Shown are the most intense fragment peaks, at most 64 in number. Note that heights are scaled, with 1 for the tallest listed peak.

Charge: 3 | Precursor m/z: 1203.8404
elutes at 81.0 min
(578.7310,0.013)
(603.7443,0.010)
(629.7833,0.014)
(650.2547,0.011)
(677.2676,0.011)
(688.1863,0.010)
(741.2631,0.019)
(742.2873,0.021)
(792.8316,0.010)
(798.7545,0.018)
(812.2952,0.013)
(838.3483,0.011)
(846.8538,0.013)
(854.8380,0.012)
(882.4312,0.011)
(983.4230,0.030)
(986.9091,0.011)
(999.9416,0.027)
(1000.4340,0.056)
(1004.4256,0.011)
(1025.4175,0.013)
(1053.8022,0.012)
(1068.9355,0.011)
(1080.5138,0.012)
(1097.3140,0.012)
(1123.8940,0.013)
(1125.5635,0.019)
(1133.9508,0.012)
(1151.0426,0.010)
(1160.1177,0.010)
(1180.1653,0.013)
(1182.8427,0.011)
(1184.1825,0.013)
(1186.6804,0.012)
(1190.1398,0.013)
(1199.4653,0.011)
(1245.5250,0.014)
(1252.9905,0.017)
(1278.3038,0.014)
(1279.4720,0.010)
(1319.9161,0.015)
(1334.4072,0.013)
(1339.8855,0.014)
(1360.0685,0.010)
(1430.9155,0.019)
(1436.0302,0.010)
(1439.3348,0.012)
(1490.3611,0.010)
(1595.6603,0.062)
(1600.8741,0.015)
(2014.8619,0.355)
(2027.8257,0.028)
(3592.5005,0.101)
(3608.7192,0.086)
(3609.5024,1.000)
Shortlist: {"SGHGQVAFMC[Carbamidomethyl]YDEIPPSEMQSYQLLC[Carbamidomethyl]M[Oxidation]DGSR": "weak, 50%", "SGHGQVAFMC[Carbamidomethyl]YDEIPPSEM[Oxidation]QSYQLLC[Carbamidomethyl]MDGSR": "very weak, 10%"}
Same sequence; the site is what is uncertain.
Precursor neutral mass: 3608.499 Da
Peak annotations, taking the likeliest candidate: 629.7833 = y10++, 677.2676 = b12++, 741.2631 = y6+, 838.3483 = b15-NH3++, 846.8538 = b15++, 1068.9355 = b19++, 1595.6603 = b14+, 2014.8619 = y17+, 3609.5024 = precursor+

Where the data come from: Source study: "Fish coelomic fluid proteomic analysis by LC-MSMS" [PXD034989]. The digestion used trypsin. The mass spectrometer used for acquisition was timsTOF Pro.